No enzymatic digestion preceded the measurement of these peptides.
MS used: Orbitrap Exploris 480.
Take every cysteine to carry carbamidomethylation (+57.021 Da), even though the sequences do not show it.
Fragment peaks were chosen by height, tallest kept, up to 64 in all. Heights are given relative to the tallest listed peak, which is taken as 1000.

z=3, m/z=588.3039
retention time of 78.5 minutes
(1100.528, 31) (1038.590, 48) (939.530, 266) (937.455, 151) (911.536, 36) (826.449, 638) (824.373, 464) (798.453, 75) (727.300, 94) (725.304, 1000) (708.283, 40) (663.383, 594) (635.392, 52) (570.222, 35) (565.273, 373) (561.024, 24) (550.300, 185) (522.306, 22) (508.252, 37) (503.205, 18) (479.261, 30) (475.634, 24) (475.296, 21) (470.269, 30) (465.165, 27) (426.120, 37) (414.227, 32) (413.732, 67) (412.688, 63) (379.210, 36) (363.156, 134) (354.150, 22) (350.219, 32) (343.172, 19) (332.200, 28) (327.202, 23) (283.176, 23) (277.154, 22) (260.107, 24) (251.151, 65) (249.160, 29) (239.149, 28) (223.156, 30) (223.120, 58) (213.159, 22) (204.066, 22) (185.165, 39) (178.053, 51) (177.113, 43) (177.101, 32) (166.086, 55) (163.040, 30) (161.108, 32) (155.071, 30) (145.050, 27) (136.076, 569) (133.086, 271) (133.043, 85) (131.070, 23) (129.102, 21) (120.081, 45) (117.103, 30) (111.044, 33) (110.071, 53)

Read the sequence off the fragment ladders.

Since the precursor at m/z 588.3039 has charge 3+, its neutral mass is 1761.890 Da.

In the y series, reading runs from the C-terminus and begins at water plus a proton (19.018):
y1 166.086: +147.068 = F
y3 379.210: +213.124 = possibly G + R, or N + V (order not shown)
y4 508.252: +129.042 = E
y5 565.273: +57.021 = G
y6 725.304: +160.031 = C(+57.02)
y7 824.373: +99.069 = V
y8 937.455: +113.082 = L/I
y9 1100.528: +163.073 = Y
From: last y ion; to: whole peptide (MH+); difference: 662.37 = a gap, not read here

The b series goes from the N-terminus, and its starting value is a proton (1.007):
b2 251.151: +250.144 = possibly H + L/I (order not shown)
b3 350.219: +99.068 = V
b4 479.261: +129.042 = E
b5 550.300: +71.039 = A
b6 663.383: +113.083 = L/I
b7 826.449: +163.066 = Y
b8 939.530: +113.081 = L/I
b9 1038.590: +99.060 = V

These steps get as far as [gap 250.144]VEALYLVCGE[gap 213.124]F, leaving the gaps open. Read L as L or I.

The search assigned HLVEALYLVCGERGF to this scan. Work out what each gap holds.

250.144 Da is HL, whose residues add up to 250.143.
213.124 Da is RG, whose residues add up to 213.123.
The peptide's calculated mass is 1761.887 Da.

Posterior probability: 99%
Fragment ions: 166.086 = y_1 | 379.210 = y_3 | 508.252 = y_4 | 565.273 = y_5 | 725.304 = y_6 | 363.156 = y_6++ | 824.373 = y_7 | 412.688 = y_7++ | 937.455 = y_8 | 1100.528 = y_9 | 251.151 = b_2 | 350.219 = b_3 | 479.261 = b_4 | 550.300 = b_5 | 663.383 = b_6 | 826.449 = b_7 | 939.530 = b_8 | 470.269 = b_8++ | 1038.590 = b_9 | 708.283 = y_6-NH3 | 354.150 = y_6-H2O++ | 223.156 = a_2 | 522.306 = a_5 | 635.392 = a_6 | 798.453 = a_7 | 911.536 = a_8 | 185.165 = int. LV-CO | 213.159 = int. LV | 249.160 = int. LY-CO | 260.107 = int. VC | 277.154 = int. LY | 343.172 = int. GER | 503.205 = int. CGER | 110.071 = imm(H) | 120.081 = imm(F) | 133.043 = imm(C(cam)) | 136.076 = imm(Y)